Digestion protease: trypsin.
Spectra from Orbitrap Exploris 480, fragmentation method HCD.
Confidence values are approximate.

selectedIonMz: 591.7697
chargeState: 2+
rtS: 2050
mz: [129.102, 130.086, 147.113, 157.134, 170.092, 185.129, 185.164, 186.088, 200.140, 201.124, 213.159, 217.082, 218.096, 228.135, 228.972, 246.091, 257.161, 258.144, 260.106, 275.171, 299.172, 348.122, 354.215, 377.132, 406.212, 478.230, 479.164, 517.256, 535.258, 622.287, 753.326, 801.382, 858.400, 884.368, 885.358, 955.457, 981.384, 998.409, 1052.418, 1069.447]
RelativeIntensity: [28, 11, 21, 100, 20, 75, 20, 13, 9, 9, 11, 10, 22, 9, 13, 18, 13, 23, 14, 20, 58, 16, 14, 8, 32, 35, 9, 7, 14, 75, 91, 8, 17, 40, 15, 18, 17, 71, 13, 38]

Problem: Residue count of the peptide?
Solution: It contains 10 residues.

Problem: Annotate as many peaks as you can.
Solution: {"y1-H2O": 129.102, "y1-NH3": 130.086, "y1": 147.113, "a2": 157.134, "b2": 185.129, "int AN": 186.088, "int SE": 217.082, "int NM-CO": 218.096, "int NM": 246.091, "y2-H2O": 257.161, "y2-NH3": 258.144, "int MQ": 260.106, "y2": 275.171, "b3": 299.172, "int MSE": 348.122, "int NMM": 377.132, "y3": 406.212, "int MMSE": 479.164, "y4": 535.258, "y5": 622.287, "y6": 753.326, "y7": 884.368, "y8-NH3": 981.384, "y8": 998.409, "y9-NH3": 1052.418, "y9": 1069.447}

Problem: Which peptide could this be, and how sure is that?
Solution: LANMMSEMQK [99%]